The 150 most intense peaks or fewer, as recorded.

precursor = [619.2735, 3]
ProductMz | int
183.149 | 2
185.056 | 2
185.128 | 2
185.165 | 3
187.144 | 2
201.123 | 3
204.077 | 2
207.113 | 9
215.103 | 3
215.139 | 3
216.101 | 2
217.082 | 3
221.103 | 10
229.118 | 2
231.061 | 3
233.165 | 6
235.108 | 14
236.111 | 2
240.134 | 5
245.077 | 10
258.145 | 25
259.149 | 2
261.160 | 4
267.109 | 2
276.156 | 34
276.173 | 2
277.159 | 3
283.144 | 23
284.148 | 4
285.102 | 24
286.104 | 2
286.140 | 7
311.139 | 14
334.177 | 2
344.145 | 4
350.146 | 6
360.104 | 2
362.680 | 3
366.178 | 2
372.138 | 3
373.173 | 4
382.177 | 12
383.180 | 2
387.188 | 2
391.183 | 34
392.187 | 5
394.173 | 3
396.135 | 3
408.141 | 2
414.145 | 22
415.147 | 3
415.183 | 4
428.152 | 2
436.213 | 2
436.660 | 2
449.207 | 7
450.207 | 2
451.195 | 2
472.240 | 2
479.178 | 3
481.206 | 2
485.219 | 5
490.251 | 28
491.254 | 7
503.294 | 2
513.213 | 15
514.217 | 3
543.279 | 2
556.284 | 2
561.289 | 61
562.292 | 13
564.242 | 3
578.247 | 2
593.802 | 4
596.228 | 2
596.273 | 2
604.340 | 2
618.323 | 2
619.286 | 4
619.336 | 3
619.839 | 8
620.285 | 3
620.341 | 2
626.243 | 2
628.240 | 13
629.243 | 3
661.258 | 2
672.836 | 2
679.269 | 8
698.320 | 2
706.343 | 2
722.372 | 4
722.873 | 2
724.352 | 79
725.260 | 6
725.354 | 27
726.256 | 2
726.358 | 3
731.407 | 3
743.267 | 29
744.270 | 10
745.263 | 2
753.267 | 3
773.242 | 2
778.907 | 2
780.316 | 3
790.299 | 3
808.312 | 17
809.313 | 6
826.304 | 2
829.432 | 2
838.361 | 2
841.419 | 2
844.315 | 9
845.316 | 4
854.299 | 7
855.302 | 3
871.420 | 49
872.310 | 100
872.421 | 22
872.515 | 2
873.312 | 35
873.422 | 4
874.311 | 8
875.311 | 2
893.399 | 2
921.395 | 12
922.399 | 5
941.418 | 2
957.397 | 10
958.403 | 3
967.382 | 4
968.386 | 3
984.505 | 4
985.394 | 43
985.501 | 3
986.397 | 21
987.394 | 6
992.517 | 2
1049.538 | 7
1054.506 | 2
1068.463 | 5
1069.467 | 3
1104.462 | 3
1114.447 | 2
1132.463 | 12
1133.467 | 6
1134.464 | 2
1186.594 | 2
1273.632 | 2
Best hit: M(ox)HEVDDELFYAVDEK - 0.99
Chemical formula: C81H118N18O30S
Calculated mass: 1854.7982 Da
Mass error: +0.3 ppm
Matched intensity: 89%
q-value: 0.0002
Organism: Chlorobaculum tepidum
Observed mass: 1854.799 Da
Peaks accounted for: 872.31 (b(7)), 724.35 (y(6)), 561.29 (y(5)), 871.42 (y(7)), 985.39 (b(8)), 873.31 (b(7) isotope), 391.18 (y(3)), 276.16 (y(2)), 743.27 (b(6)), 490.25 (y(4)), 725.35 (y(6) isotope), 258.15 (y(2)-H2O), 285.10 (b(2)), 283.14 (int. FY-CO), 872.42 (y(7) isotope), 414.15 (b(3)), 986.40 (b(8) isotope), 808.31 (b(7)-CH4SO), 513.21 (b(4)), 311.14 (int. FY), 235.11 (int. YA), 562.29 (y(5) isotope), 628.24 (b(5)), 382.18 (int. FYA), 921.40 (b(8)-CH4SO), 1132.46 (b(9)), 744.27 (b(6) isotope), 221.10 (b(2)-CH4SO), 245.08 (int. DE), 957.40 (a(8)), 844.32 (a(7)), 207.11 (int. YA-CO), 679.27 (b(6)-CH4SO), 874.31 (b(7) 2nd isotope), 449.21 (int. YAVD), 854.30 (b(7)-H2O), 286.14 (int. AVD), 491.25 (y(4) isotope), 233.17 (int. LF-CO), 350.15 (b(3)-CH4SO), 1133.47 (b(9) isotope), 725.26 (b(6)-H2O), 809.31 (b(7)-CH4SO isotope), 987.39 (b(8) 2nd isotope), 392.19 (y(3) isotope), 922.40 (b(8)-CH4SO isotope), 1068.46 (b(9)-CH4SO), 485.22 (a(4)), 373.17 (y(3)-H2O), 984.51 (y(8)), 873.42 (y(7) 2nd isotope), 967.38 (b(8)-H2O), 845.32 (a(7) isotope), 344.15 (int. EVD), 261.16 (int. LF), 415.18 (int. AVDE), 284.15 (int. FY-CO isotope), 968.39 (b(8)-H2O isotope), 514.22 (b(4) isotope), 415.15 (b(3) isotope), 958.40 (a(8) isotope), 201.12 (int. EV-CO), 362.68 (y(6)^2+), 215.10 (int. VD), 629.24 (b(5) isotope), 277.16 (y(2) isotope), 564.24 (b(5)-CH4SO), 1069.47 (b(9)-CH4SO isotope), 726.36 (y(6) 2nd isotope), 231.06 (int. DD), 985.50 (y(8) isotope), 1104.46 (a(9)), 372.14 (b(6)^2+), 396.14 (b(3)-H2O), 217.08 (int. DE-CO), 855.30 (b(7)-H2O isotope), 286.10 (b(2) isotope), 472.24 (y(4)-H2O), 543.28 (y(5)-H2O), 1134.46 (b(9) 2nd isotope), 383.18 (int. FYA isotope), 481.21 (int. HEVD), 229.12 (int. EV), 334.18 (int. YAV), 259.15 (y(2)-H2O isotope), 360.10 (int. DDE), 706.34 (y(6)-H2O), 366.18 (int. HEV), 267.11 (int. HE), 450.21 (int. YAVD isotope), 875.31 (b(7) 3rd isotope), 436.66 (b(7)^2+), 436.21 (y(7)^2+), 1114.45 (b(9)-H2O), 236.11 (int. YA isotope)

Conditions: Sample species: Chlorobaculum tepidum TLS. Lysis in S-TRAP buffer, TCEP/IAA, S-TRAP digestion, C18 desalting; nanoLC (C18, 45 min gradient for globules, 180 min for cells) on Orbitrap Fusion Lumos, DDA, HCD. Experimental condition: material: extracellular sulfur globules; time: 40 hours post incubation. Protein cleavage by trypsin. Fragmented using HCD.